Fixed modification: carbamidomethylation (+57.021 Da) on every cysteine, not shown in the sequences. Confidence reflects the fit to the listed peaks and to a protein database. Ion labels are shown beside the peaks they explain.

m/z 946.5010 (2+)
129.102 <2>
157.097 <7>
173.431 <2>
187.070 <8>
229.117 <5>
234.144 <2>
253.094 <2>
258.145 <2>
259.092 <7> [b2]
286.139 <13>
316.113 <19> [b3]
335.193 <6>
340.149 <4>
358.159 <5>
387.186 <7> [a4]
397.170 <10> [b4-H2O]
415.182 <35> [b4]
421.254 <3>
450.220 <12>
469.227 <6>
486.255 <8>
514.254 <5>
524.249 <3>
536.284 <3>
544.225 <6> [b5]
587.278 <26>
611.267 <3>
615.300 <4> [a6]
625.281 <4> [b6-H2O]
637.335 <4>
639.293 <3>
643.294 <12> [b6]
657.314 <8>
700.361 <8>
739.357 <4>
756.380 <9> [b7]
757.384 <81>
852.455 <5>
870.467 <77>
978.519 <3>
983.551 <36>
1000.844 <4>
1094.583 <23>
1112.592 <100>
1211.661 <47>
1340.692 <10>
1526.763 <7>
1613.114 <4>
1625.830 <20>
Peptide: EEGVEVLYLEKLAAESI, 0.70

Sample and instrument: The sample derives from Staphylococcus aureus. Digestion protease: trypsin. For these measurements the instrument was Orbitrap Fusion Lumos.